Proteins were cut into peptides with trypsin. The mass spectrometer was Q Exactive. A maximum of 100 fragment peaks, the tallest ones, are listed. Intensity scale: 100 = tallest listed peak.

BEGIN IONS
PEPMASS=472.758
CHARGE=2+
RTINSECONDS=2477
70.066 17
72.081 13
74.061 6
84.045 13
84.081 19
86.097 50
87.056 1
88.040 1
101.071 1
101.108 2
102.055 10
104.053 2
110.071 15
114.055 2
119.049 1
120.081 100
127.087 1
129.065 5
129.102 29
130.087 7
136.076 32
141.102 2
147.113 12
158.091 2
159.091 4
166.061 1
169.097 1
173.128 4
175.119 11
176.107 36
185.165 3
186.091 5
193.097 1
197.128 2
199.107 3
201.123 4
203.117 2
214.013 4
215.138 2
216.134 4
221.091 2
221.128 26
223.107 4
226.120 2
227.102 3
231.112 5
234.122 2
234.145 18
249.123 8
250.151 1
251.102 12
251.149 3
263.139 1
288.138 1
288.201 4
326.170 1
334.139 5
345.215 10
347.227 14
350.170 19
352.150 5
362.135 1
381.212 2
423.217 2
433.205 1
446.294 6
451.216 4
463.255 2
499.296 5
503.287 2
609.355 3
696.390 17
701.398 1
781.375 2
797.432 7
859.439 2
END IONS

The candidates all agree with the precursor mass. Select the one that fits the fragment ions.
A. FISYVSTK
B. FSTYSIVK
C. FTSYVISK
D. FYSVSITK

The answer is FTSYVISK, option C. Matching b and y ions: 2 for A, 4 for B, 8 for C and 2 for D.

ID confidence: very high, 99%
What each peak is: 72.081 is Imm-V, 74.061 is Imm-T, 84.081 is Imm-K-NH3, 86.097 is Imm-L/I, 101.108 is Imm-K, 120.081 is Imm-F, 129.102 is y1-H2O, 130.087 is y1-NH3, 136.076 is Imm-Y, 147.113 is y1, 173.128 is internal IS-CO, 201.123 is internal IS, 215.138 is y4-NH3++, 216.134 is y2-H2O, 221.128 is a2, 223.107 is internal SY-CO, 231.112 is b2-H2O, 234.145 is y2, 249.123 is b2, 251.102 is internal SY, 263.139 is internal YV, 334.139 is internal TSY-H2O, 347.227 is y3, 350.170 is internal SYV, 352.150 is internal TSY, 446.294 is y4, 451.216 is internal TSYV, 463.255 is internal SYVI, 609.355 is y5, 696.390 is y6, 797.432 is y7